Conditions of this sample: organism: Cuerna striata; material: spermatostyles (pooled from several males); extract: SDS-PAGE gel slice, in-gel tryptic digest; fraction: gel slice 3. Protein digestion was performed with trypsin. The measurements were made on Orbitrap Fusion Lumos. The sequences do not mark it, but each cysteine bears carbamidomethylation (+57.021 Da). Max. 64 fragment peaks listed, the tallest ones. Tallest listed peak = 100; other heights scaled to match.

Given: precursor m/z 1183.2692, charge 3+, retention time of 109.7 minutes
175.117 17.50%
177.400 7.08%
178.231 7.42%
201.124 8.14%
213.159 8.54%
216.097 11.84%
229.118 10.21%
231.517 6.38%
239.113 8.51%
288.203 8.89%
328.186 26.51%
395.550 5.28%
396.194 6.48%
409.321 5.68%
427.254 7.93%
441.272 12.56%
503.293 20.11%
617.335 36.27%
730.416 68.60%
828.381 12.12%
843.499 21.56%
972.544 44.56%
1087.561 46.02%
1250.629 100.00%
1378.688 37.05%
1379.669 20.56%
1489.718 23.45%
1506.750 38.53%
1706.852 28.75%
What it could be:
1. LDVLVNNAGISGSGSIENTSLQQYDEILNTNLR - strong
Molecular formula: C150H247N43O56
Calculated mass: 3546.7802 Da
Precursor mass error: +1.6 ppm
Cleavages seen: 15 of 32
Measured neutral mass: 3546.786 Da
Stretches of unproven order: L1-D2, V5-T19, S20-L21, T30-N31
Identified fragments: 1250.63 (y10+); 730.42 (y6+); 1087.56 (y9+); 972.54 (y8+); 1506.75 (y12+); 1378.69 (y11+); 617.34 (y5+); 1706.85 (y14+); 328.19 (b3+); 1489.72 (y12-NH3+); 843.50 (y7+); 503.29 (y4+); 175.12 (y1+); 441.27 (b4+); 216.10 (int. NT); 229.12 (b2+); 288.20 (y2+); 213.16 (int. VL); 201.12 (a2+); 427.25 (int. DVLV)